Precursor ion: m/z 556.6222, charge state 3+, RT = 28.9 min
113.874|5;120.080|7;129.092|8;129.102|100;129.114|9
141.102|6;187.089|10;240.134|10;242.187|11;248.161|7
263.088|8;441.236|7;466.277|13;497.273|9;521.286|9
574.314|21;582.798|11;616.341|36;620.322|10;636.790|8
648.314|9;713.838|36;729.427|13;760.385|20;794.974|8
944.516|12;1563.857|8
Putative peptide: LKMMFEKGEPTQTK
Chance of being right: 90%
Mods: none
Precursor error: +1.5 ppm
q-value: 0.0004
Protein's organism: Homo sapiens
Measured neutral mass: 1666.845 Da
Order taken from the database: L1-K2, F5-K7, G8-E9, P10-Q12, T13-K14
Assignments:
* 248.161 = y2 +TK
* 574.314 = y5 +PTQ
* 760.385 = y7 +GE
* 582.798 = y10++ +FEK
* 648.314 = y11++ +M
* 713.838 = y12++ +M
* 242.187 = b2 +LK
* 129.102 = y1-H2O
* 120.080 = immonium F

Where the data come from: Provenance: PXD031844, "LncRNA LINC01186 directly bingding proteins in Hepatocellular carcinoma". The biological source of the sample is Homo sapiens. Experimental condition: strain: HepG2; material: cell lysate; extract: RNA pulldown, in-gel tryptic digest. Digested with trypsin. For these measurements the instrument was Orbitrap Fusion and fragmentation was done by HCD.